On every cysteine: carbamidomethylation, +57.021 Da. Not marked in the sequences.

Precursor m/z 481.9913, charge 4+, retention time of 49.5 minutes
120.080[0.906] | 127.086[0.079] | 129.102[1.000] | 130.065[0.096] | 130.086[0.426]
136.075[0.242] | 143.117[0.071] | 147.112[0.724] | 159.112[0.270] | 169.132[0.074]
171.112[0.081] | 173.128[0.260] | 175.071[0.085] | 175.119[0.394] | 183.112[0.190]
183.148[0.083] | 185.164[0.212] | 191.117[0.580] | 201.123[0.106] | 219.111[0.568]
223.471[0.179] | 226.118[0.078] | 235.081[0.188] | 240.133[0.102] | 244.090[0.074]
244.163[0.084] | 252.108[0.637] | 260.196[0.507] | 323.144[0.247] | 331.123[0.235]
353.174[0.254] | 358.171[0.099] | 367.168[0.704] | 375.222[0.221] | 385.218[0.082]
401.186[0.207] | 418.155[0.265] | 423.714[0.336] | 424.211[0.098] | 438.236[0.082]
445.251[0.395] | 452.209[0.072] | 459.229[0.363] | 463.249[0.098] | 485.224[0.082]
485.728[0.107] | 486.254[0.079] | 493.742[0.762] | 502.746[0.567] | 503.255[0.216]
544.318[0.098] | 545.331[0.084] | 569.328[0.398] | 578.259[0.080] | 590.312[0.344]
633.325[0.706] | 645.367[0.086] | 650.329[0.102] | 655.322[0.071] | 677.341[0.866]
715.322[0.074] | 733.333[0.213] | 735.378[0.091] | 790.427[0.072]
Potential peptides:
- NHAVSSHIASMLSSQDLK (0.99)
Mods: none
Chemical formula: C80H133N25O28S
Matched intensity: 57%
Cleavages seen: 12 of 17
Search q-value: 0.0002
Species: Mus musculus
Precursor neutral mass: 1923.936 Da
Annotation: y1 = 147.11; y2 = 260.20; y3 = 375.22; y5 = 590.31; y6 = 677.34; y7 = 790.43; b2 = 252.11; b3 = 323.14; b7 = 733.33; b7++ = 367.17; b8++ = 423.71; b9++ = 459.23; b10++ = 502.75; y1-H2O = 129.10; y1-NH3 = 130.09; y4-NH3 = 486.25; b2-NH3 = 235.08; b6-H2O = 578.26; b7-H2O = 715.32; b10-H2O++ = 493.74; int. AV-CO = 143.12; int. AV = 171.11; int. LS-CO = 173.13; int. SS = 175.07; int. LS-H2O = 183.11; int. LS = 201.12; int. QD = 244.09; int. SQD = 331.12; int. SSQD = 418.16

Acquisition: Sample: Mus musculus. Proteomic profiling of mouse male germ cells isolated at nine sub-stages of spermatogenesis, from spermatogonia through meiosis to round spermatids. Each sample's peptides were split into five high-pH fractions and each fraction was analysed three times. Recorded for this sample: material: male germ cells; fraction: fraction 4. Protease used: trypsin. Spectra were acquired by HCD fragmentation; the instrument was Q Exactive HF.